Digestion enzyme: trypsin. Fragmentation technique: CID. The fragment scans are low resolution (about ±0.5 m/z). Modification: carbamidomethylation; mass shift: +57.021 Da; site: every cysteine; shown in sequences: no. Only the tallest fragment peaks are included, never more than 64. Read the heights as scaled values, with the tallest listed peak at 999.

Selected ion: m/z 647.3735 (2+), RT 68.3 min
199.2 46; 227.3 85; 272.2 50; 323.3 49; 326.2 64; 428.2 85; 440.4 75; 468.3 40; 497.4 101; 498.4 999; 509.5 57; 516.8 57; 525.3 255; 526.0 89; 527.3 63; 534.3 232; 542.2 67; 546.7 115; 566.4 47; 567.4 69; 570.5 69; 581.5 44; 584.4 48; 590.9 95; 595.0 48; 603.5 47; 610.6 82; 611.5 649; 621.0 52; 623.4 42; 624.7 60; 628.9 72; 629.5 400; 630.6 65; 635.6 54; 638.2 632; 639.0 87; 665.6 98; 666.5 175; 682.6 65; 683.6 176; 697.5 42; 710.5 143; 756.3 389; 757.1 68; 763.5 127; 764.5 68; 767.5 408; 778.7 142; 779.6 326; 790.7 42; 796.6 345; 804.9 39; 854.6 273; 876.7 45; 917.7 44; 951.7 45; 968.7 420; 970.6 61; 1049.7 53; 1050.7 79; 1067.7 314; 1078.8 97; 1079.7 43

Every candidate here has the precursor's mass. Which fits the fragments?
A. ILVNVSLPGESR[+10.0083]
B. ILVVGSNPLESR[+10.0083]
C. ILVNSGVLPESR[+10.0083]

C

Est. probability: 99%
Matched peaks:
- 498.4: y4+
- 611.5: y5+
- 638.2: p-H2O++
- 968.7: y9+
- 767.5: y7+
- 796.6: b8+
- 779.6: b8-NH3+
- 1067.7: y10+
- 854.6: y8+
- 534.3: y10++
- 683.6: b7+
- 666.5: b7-NH3+
- 710.5: y6+
- 778.7: b8-H2O+
- 665.6: b7-H2O+
- 590.9: y11++
- 227.3: b2+
- 428.2: y8++
- 1050.7: y10-NH3+
- 440.4: b4+
- 567.4: b6-NH3+
- 326.2: b3+
- 527.3: b5+
- 509.5: b5-H2O+
- 1049.7: y10-H2O+
- 272.2: y2+
- 584.4: b6+
- 566.4: b6-H2O+
- 951.7: y9-NH3+
- 876.7: b9-NH3+